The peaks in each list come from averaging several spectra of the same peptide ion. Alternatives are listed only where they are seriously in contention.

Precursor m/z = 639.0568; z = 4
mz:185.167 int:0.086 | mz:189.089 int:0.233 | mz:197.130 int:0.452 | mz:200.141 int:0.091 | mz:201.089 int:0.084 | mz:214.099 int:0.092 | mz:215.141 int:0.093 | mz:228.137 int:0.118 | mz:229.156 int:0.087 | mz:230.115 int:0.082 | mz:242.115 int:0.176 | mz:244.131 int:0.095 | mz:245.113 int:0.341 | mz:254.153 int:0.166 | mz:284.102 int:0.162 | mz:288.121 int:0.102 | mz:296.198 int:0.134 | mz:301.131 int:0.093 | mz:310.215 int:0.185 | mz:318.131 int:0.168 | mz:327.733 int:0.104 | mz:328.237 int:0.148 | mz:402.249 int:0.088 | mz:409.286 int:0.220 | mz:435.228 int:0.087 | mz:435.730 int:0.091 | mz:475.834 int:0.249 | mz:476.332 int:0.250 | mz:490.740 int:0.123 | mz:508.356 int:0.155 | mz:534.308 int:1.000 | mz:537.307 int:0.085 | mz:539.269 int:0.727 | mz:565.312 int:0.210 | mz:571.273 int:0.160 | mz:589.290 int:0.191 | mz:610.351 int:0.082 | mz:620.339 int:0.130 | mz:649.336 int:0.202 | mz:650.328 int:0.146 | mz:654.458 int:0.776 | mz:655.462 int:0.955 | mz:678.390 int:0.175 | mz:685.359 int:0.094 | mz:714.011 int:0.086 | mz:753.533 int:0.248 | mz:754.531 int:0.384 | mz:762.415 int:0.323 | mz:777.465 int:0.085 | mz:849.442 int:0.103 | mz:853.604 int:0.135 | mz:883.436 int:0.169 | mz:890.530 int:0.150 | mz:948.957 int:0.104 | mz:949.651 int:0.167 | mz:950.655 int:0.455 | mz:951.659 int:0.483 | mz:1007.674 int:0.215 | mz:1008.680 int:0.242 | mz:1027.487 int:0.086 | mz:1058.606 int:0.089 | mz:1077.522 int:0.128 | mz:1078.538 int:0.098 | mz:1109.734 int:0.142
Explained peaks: y4 at 534.308, y5 +D at 649.336, y6 +L at 762.415, y7 +K at 890.530, y10++ +DYM at 650.328, y14++ at 883.436, y14+++ at 589.290, y15++ +M at 948.957, y17+++ +GW at 714.011, b2 +WN at 301.131, b2-NH3 at 284.102
Candidate: WNLGWMHDTLDYMKLDPVYR
Conf.: 90%
Theoretical neutral mass: 2552.1981 Da; Backbone bonds with an ion: 9 of 19; Species: Escherichia coli

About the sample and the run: The sample material stems from Escherichia coli. Fragmentation type: HCD.